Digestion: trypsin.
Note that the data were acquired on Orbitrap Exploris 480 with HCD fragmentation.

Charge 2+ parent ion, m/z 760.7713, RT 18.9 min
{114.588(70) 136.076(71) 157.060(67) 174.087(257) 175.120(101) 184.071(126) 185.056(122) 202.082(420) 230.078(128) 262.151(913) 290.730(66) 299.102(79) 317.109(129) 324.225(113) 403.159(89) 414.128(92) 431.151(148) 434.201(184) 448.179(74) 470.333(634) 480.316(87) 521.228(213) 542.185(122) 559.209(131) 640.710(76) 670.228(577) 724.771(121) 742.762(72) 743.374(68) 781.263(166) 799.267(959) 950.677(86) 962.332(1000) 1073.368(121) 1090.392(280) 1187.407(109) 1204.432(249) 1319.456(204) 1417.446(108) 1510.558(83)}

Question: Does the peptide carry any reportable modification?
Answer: Yes. On the peptide: methylthio (MMTS) blocking on C8.

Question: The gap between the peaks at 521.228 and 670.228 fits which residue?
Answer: The peaks are 149.000 apart, matching cysteine (C) with methylthio (MMTS) blocking with residue mass 148.997.

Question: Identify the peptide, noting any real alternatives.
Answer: NSDNQYEC(+45.99)SGDSR (0.99)

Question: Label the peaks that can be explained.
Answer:
m/z 136.076: imm Y
m/z 174.087: a2
m/z 175.120: y1
m/z 184.071: b2-H2O
m/z 185.056: b2-NH3
m/z 202.082: b2
m/z 230.078: internal DN
m/z 262.151: y2
m/z 299.102: b3-H2O
m/z 317.109: b3
m/z 403.159: a4
m/z 414.128: b4-NH3
m/z 431.151: b4
m/z 434.201: y4
m/z 521.228: y5
m/z 542.185: b5-NH3
m/z 559.209: b5
m/z 670.228: y6
m/z 781.263: y7-H2O
m/z 799.267: y7
m/z 962.332: y8
m/z 1073.368: y9-NH3
m/z 1090.392: y9
m/z 1187.407: y10-NH3
m/z 1204.432: y10
m/z 1319.456: y11

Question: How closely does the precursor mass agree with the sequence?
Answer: The m/z calculates to 760.7725, so the error is -1.5 ppm.

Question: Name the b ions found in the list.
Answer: b2, b3, b4 and b5.

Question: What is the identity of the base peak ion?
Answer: The m/z 962.332 peak is y8, meaning the last 8 residues (YECSGDSR), charge 1+.

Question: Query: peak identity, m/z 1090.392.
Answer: mz=1090.392; ion=y9; description=the last 9 residues (QYECSGDSR), charge 1+